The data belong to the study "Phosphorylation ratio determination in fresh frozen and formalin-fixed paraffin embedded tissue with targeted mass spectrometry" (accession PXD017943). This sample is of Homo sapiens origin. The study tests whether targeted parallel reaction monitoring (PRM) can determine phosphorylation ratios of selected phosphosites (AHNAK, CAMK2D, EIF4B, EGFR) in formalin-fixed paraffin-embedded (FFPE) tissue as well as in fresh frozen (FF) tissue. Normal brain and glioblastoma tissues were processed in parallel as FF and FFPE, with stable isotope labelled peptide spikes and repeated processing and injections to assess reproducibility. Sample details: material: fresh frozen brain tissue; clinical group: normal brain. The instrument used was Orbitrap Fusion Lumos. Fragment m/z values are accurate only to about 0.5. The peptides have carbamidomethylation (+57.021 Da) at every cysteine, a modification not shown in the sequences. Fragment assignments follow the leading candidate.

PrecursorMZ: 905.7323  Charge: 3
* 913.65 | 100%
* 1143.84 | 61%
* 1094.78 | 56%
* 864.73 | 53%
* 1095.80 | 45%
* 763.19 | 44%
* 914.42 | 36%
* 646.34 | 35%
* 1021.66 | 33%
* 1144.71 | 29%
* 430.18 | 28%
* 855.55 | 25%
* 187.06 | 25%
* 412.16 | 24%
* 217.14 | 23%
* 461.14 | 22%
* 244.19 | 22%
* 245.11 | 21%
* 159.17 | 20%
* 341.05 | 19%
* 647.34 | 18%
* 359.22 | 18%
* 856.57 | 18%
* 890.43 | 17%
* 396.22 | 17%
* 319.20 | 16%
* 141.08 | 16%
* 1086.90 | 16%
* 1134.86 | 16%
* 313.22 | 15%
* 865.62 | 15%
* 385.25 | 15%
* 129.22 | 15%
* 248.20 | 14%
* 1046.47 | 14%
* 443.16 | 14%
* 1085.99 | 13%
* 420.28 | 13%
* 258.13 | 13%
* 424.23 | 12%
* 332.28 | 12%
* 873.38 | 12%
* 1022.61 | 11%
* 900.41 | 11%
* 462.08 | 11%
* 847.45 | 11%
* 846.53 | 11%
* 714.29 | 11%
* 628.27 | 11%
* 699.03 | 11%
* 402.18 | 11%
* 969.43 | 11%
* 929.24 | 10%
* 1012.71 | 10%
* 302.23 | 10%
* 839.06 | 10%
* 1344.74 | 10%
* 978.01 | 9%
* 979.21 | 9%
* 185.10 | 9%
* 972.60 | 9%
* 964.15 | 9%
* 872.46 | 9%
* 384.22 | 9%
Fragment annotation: none made
What it could be: unknown